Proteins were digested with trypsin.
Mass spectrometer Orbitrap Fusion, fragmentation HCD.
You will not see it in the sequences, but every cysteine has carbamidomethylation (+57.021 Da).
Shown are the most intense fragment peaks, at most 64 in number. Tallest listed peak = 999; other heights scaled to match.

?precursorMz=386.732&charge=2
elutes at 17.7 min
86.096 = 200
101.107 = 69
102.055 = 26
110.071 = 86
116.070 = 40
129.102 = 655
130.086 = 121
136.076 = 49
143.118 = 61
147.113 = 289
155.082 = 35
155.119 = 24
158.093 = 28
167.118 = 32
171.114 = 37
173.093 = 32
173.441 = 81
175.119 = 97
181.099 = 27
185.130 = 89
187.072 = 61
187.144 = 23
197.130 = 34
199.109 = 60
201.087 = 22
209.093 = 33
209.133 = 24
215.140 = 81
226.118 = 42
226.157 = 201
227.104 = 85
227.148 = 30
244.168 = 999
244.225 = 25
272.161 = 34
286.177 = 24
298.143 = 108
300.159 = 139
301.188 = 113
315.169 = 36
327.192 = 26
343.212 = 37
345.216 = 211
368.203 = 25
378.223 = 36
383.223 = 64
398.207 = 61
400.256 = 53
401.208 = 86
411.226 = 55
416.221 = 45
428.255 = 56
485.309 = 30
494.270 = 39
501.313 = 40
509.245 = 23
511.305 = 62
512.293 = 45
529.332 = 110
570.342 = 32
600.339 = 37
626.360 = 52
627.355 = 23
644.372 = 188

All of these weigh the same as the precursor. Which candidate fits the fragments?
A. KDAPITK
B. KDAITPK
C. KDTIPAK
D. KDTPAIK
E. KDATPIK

Candidate B: KDAITPK. Matches (b and y ions) = 5 for A, 8 for B, 4 for C, 4 for D and 6 for E.

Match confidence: 99%
Fragment matches: {"immonium L/I": 86.096, "a1": 101.107, "y1-H2O": 129.102, "y1-NH3": 130.086, "y1": 147.113, "internal TP-CO": 171.114, "internal TP-H2O": 181.099, "internal AI": 185.130, "internal DA": 187.072, "internal IT-CO": 187.144, "internal IT-H2O": 197.130, "internal TP": 199.109, "internal IT": 215.140, "b2-H2O": 226.118, "y2-H2O": 226.157, "b2-NH3": 227.104, "y2": 244.168, "internal AIT": 286.177, "b3-NH3": 298.143, "internal DAI": 300.159, "b3": 315.169, "y3": 345.216, "parent-NH3(2+)": 378.223, "a4": 400.256, "internal DAIT": 401.208, "b4-NH3": 411.226, "b4": 428.255, "y5": 529.332, "b6": 626.360, "y6": 644.372}